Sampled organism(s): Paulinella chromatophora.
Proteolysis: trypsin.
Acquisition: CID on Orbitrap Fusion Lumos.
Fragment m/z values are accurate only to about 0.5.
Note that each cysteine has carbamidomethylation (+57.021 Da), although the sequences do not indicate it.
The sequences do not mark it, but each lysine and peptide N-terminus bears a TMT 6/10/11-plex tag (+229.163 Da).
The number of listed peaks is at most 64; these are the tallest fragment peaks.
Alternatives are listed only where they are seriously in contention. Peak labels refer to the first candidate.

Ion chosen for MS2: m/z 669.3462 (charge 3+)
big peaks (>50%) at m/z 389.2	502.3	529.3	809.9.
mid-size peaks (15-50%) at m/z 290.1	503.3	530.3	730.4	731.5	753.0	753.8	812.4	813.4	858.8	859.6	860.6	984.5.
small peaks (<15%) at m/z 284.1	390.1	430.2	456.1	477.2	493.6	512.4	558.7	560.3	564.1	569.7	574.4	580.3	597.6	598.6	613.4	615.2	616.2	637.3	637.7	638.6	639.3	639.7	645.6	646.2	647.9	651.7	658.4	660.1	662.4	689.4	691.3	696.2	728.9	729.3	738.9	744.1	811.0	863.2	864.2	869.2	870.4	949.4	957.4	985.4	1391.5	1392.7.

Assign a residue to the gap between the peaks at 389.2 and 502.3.
The two peaks differ by 113.1; this matches leucine or isoleucine (L/I), residue mass 113.1.

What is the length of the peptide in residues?
Residue count: 14.

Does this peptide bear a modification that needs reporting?
The answer is no.

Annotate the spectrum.
290.1 y2, 389.2 y3, 390.1 y3 13C, 430.2 y7++, 502.3 y4, 503.3 y4 13C, 529.3 b2, 530.3 b2 13C, 560.3 y9-H2O++, 569.7 y9++, 574.4 b7++, 597.6 y10++, 639.3 b8++, 691.3 y11++, 730.4 y6, 731.5 y6 13C, 753.0 b10++, 809.9 b11++, 812.4 b4, 858.8 b12++, 984.5 b6, 985.4 b6 13C, 1391.5 b9, 1392.7 b9 13C

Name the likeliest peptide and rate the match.
WIPWGDYEDILVDR [very high]

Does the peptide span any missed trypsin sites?
No missed cleavages.

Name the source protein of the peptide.
1,4-dihydroxy-2-naphthoyl-CoA synthase (menB, B1X586), residues 20 to 33.

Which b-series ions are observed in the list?
b2, b4, b6, b7, b8, b9, b10, b11 and b12.

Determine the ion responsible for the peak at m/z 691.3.
The ion y11++ gives the peak at m/z 691.3; it corresponds to the last 11 residues (WGDYEDILVDR), charge 2+.